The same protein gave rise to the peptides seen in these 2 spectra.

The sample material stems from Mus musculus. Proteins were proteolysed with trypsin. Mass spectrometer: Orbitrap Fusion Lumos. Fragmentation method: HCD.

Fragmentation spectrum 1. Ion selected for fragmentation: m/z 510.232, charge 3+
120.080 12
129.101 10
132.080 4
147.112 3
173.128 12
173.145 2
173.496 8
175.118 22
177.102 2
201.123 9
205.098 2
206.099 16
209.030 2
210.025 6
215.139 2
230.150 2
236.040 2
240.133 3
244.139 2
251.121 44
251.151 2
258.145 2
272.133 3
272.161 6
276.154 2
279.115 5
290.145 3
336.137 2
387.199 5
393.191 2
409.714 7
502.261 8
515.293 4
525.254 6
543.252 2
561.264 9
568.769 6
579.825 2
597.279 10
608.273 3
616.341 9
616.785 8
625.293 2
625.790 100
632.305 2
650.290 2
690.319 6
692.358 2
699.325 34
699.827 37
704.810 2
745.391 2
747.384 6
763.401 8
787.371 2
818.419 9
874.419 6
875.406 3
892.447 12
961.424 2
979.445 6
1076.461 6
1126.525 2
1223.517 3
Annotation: 175.12 is y1 +R | 290.15 is y2 +N[Deamidated] | 561.26 is y5 +PSS | 525.25 is y10 2+ | 568.77 is y11 2+ +S | 597.28 is y12 2+ +G | 625.79 is y13 2+ +G | 699.33 is y14 2+ +F | 279.12 is b2 +MF | 336.14 is b3 +G | 543.25 is y5-H2O | 272.13 is y5-H2O 2+ | 787.37 is y7-NH3 | 616.79 is y13-H2O 2+ | 690.32 is y14-H2O 2+ | 251.12 is a2 | 177.10 is int(FG-CO) | 205.10 is int(FG) | 244.14 is int(SR) | 120.08 is immonium F | 699.83 is y14 2+ 13C
Sequence: MFGGSGTSSRPSSN[Deamidated]R
Reliability: 98%

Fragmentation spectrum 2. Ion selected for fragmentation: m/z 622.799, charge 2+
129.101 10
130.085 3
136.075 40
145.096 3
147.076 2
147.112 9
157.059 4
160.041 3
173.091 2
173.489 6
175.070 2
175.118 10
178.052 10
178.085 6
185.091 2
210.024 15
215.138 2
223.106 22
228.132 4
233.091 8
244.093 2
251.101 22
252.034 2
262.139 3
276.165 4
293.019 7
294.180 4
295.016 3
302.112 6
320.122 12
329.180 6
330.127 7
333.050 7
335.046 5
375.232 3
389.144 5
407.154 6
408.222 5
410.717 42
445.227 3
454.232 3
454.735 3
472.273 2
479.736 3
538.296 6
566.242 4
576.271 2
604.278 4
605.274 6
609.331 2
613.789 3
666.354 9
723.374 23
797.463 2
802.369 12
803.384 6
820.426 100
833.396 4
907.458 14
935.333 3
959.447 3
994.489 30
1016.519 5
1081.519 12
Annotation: 175.12 is y1 +R | 276.17 is y2 +T | 375.23 is y3 +V | 538.30 is y4 +Y | 609.33 is y5 +A | 666.35 is y6 +G | 723.37 is y7 +G | 820.43 is y8 +P | 410.72 is y8 2+ | 907.46 is y9 +S | 454.23 is y9 2+ | 994.49 is y10 +S | 1081.52 is y11 +S | 251.10 is b2 +YS | 445.23 is y9-H2O 2+ | 233.09 is b2-H2O | 320.12 is b3-H2O | 407.15 is b4-H2O | 223.11 is a2 | 613.79 is p-H2O 2+ | 147.08 is int(SS-CO) | 157.06 is int(SS-H2O) | 175.07 is int(SS) | 185.09 is int(SP) | 136.08 is immonium Y | 454.74 is y9 2+ 13C
Sequence: YSSSPGGAYVTR
Reliability: 99%

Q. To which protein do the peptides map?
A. Vimentin (Vim, P20152).

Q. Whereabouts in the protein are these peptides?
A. MFGGSGTSSRPSSNR (14-28), YSSSPGGAYVTR (53-64).

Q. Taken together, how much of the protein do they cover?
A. Of the 466 residues in the protein, the peptides cover 27, or 6%.